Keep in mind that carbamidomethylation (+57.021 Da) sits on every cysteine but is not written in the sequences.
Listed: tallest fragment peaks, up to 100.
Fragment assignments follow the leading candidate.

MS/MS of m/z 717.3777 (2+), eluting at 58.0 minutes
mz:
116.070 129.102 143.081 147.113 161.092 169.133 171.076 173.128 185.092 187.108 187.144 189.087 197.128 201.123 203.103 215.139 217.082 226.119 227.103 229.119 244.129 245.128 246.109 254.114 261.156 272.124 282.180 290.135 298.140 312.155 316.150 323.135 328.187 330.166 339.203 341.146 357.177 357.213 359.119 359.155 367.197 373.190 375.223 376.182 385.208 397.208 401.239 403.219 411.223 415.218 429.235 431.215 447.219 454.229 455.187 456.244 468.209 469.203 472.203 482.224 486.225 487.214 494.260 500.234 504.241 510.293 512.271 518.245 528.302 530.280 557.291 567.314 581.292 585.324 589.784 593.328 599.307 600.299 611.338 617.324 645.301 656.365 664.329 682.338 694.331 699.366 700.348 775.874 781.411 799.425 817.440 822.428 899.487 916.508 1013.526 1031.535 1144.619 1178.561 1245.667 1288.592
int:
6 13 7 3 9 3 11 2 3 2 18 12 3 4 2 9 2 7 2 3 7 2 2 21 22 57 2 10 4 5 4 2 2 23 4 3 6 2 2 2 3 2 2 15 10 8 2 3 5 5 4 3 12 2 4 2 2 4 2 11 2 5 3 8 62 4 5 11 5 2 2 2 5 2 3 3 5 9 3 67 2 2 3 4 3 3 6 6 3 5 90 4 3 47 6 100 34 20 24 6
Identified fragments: y1 = 147.113 | y2 = 261.156 | y3 = 376.182 | y4 = 447.219 | y5 = 504.241 | y9 = 916.508 | y10 = 1031.535 | y11 = 1144.619 | y12 = 1245.667 | b2 = 189.087 | b3 = 290.135 | b4 = 403.219 | b5 = 518.245 | y1-H2O = 129.102 | y2-NH3 = 244.129 | y3-NH3 = 359.155 | y5-NH3 = 487.214 | y6-NH3 = 600.299 | y7-NH3 = 699.366 | y9-NH3 = 899.487 | y10-H2O = 1013.526 | b2-H2O = 171.076 | b3-H2O = 272.124 | b4-H2O = 385.208 | b5-H2O = 500.234 | b6-H2O = 599.307 | b7-H2O = 700.348 | b8-H2O = 799.425 | a2 = 161.092 | a4 = 375.223 | int. VT-CO = 173.128 | int. TT-H2O = 185.092 | int. TL-CO = 187.144 | int. TL-H2O = 197.128 | int. VT = 201.123 | int. TT = 203.103 | int. TL = 215.139 | int. LD = 229.119 | int. DVT-H2O = 298.140 | int. TLD-H2O = 312.155 | int. DVT = 316.150 | int. LDV = 328.187 | int. TLD = 330.166 | int. LGAD = 357.177 | int. DVTV = 415.218 | int. TLDV = 429.235 | int. TTLD = 431.215
Putative peptide: STTLDVTVLGADNK (prob. 0.99)
Intensity explained: 63%
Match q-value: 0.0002
Neutral mass: 1432.741 Da
Residues whose order the peaks leave open: S1-T2, V6-L9

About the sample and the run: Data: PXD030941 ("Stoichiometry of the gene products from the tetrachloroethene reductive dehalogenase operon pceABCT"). The digest was prepared with trypsin. The mass spectrometer used for acquisition was Orbitrap Exploris 480.